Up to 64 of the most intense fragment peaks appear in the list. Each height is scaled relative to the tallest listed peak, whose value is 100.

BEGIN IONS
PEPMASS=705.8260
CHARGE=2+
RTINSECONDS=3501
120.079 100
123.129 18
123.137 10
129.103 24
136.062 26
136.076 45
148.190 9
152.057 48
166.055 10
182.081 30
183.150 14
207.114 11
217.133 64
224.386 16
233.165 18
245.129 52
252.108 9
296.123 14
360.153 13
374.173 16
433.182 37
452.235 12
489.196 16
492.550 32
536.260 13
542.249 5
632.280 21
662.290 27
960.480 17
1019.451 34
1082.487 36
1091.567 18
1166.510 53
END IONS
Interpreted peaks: {"120.08": "immonium F", "136.08": "immonium Y", "182.08": "y1", "217.13": "a2", "245.13": "b2", "252.11": "internal HN", "296.12": "y2", "374.17": "internal PFE", "433.18": "y3", "489.20": "internal PFED", "632.28": "y10++", "662.29": "y5", "1019.45": "y8", "1166.51": "y9"}
Top hit: FPFEDITQHNY
P(correct): 0.99
PTMs: none; Error: +8.7 ppm; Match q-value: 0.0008; Protein: Tubby-related protein 4 (TULP4, Q9NRJ4); Protein's organism: Homo sapiens; Measured neutral mass: 1409.637 Da; Stretches of unproven order: E4-I6, T7-Q8

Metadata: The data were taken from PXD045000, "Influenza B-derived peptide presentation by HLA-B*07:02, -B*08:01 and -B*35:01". Sample source (organism): Homo sapiens. Sample details: strain: C1R.B*35:01; material: B-lymphoblastoid cells; genotype: transfected with HLA-B*35:01; treatment: uninfected; extract: HLA class I peptides immunopurified with W6/32 antibody; fraction: pool 5. Note that the peptides were measured with no protease digestion. The instrument was Q Exactive.